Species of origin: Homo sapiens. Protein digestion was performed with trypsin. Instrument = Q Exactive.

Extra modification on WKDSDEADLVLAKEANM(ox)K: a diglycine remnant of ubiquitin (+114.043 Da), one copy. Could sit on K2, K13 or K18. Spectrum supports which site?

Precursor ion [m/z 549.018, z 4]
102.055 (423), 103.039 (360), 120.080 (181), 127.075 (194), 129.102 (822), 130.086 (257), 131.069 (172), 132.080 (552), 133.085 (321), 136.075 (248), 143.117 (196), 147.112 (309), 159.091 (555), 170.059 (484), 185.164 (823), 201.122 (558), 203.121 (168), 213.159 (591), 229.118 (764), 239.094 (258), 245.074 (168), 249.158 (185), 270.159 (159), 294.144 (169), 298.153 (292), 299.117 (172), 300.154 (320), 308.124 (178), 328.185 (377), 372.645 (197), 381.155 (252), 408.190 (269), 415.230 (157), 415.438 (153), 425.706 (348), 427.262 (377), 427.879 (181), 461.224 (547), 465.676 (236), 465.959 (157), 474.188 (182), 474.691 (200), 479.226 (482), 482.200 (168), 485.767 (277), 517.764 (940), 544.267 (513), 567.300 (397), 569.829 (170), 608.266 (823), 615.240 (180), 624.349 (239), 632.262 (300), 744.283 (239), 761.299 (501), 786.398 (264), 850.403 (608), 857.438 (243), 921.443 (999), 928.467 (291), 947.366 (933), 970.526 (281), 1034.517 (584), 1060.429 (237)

WKDSDEADLVLAK(gg)EANM(ox)K, modified at K13. The evidence from y1 at 147.112, y4 at 479.226 and y5 at 608.266 fits K13 and not K18. Evidence: y8²⁺ at 517.764, y7 at 921.443 and b8 at 947.366. Fits K13. Does not fit K2.

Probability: 99%
Assigned peaks:
m/z 921.443: y7
m/z 517.764: y8²⁺
m/z 947.366: b8
m/z 608.266: y5
m/z 185.164: int. LV-CO
m/z 129.102: y1-H2O
m/z 229.118: int. DL
m/z 850.403: y6
m/z 213.159: int. LV
m/z 1034.517: y8
m/z 201.122: int. DL-CO
m/z 159.091: imm(W)
m/z 461.224: y7²⁺
m/z 544.267: y5-CH4SO
m/z 761.299: b6
m/z 479.226: y4
m/z 102.055: imm(E)
m/z 567.300: y9²⁺
m/z 328.185: int. DLV
m/z 427.262: int. LAK(gg)
m/z 425.706: y6²⁺
m/z 300.154: int. ADL
m/z 147.112: y1
m/z 632.262: b5
m/z 298.153: b2-NH3
m/z 970.526: y8-CH4SO
m/z 485.767: y8-CH4SO²⁺
m/z 408.190: y3
m/z 130.086: y1-NH3
m/z 381.155: b6²⁺
m/z 857.438: y7-CH4SO
m/z 744.283: b6-NH3
m/z 465.676: b8-NH3²⁺
m/z 474.691: b8²⁺ M+1
m/z 372.645: b6-NH3²⁺
m/z 474.188: b8²⁺
m/z 615.240: b5-NH3
m/z 308.124: b5-NH3²⁺
m/z 294.144: y2
m/z 245.074: int. DE
m/z 415.230: y4-CH4SO